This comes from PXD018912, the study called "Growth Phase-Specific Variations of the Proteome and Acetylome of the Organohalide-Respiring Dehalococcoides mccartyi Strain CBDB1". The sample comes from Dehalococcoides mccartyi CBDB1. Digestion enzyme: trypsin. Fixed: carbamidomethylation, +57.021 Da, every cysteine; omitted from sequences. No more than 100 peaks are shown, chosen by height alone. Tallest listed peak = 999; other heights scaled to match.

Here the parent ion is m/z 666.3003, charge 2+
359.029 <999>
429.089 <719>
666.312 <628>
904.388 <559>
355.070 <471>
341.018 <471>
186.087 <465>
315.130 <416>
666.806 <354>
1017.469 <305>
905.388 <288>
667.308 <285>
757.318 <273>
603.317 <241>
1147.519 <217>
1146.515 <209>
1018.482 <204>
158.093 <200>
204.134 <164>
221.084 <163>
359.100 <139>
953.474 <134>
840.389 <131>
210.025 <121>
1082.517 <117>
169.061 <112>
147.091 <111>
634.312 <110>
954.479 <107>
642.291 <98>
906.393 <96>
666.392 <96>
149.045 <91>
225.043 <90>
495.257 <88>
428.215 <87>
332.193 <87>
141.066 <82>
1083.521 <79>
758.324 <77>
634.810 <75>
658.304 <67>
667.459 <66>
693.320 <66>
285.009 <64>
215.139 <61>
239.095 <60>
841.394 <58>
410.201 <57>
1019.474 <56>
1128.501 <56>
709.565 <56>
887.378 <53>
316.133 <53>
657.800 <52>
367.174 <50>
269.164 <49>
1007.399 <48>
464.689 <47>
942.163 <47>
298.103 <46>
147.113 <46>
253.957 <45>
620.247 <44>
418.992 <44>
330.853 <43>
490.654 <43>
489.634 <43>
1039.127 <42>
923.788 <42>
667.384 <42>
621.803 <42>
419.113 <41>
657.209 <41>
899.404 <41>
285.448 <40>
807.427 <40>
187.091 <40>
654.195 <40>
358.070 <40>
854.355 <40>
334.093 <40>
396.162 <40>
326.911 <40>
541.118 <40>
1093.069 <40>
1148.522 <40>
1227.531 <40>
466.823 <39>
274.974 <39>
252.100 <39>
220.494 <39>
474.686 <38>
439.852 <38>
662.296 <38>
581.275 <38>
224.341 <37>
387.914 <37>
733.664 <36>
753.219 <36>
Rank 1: NAELFDM[Oxidation]YQGK
How sure: 99%
Molecular formula: C58H86N14O20S | Theoretical neutral mass: 1330.5864 Da | Precursor error: -0.2 ppm | Share of listed intensity explained: 38% | Measured neutral mass: 1330.586 Da
Identified fragments: 147.113 is y(1), 158.093 is a(2), 169.061 is b(2)-NH3, 186.087 is b(2), 187.091 is b(2) isotope, 204.134 is y(2), 298.103 is b(3)-NH3, 315.130 is b(3), 316.133 is b(3) isotope, 332.193 is y(3), 410.201 is b(4)-H2O, 428.215 is b(4), 495.257 is y(4), 642.291 is y(5), 693.320 is y(6)-CH4SO, 757.318 is y(6), 758.324 is y(6) isotope, 840.389 is y(7)-CH4SO, 841.394 is y(7)-CH4SO isotope, 904.388 is y(7), 905.388 is y(7) isotope, 906.393 is y(7) 2nd isotope, 953.474 is y(8)-CH4SO, 954.479 is y(8)-CH4SO isotope, 1017.469 is y(8), 1082.517 is y(9)-CH4SO, 1083.521 is y(9)-CH4SO isotope, 1128.501 is y(9)-H2O, 1146.515 is y(9), 1147.519 is y(9) isotope, 1148.522 is y(9) 2nd isotope